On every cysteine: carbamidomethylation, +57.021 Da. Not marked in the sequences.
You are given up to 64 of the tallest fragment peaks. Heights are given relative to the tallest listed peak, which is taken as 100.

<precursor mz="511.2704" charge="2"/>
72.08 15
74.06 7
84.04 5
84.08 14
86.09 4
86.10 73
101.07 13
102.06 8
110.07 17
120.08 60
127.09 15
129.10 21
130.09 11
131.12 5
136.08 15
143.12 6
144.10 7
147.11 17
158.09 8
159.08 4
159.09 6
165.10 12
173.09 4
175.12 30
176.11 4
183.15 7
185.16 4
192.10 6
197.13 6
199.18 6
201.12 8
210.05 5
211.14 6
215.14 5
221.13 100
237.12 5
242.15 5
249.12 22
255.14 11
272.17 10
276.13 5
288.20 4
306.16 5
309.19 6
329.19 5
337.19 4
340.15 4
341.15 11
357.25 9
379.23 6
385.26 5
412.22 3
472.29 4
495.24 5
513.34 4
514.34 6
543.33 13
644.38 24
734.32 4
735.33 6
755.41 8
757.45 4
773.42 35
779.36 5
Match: TFETGTLPR
Match confidence: 99%
Theoretical neutral mass: 1020.5240 Da
Peak labels:
* 221.13 = a2
* 86.10 = immonium L/I
* 120.08 = immonium F
* 773.42 = y7
* 175.12 = y1
* 644.38 = y6
* 249.12 = b2
* 543.33 = y5
* 255.14 = y2-NH3
* 272.17 = y2
* 755.41 = y7-H2O
* 102.06 = immonium E
* 158.09 = y1-NH3
* 74.06 = a1
* 183.15 = int LP-CO
* 197.13 = int TL-H2O
* 211.14 = int LP
* 84.04 = immonium E-H2O
* 215.14 = int TL
* 385.26 = y3
* 159.08 = int TG

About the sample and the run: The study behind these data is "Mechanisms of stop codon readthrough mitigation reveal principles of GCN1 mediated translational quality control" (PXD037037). The study covers Caenorhabditis elegans and Homo sapiens. Proteolytic enzyme: trypsin. Fragmentation by HCD; spectra measured on Q Exactive HF.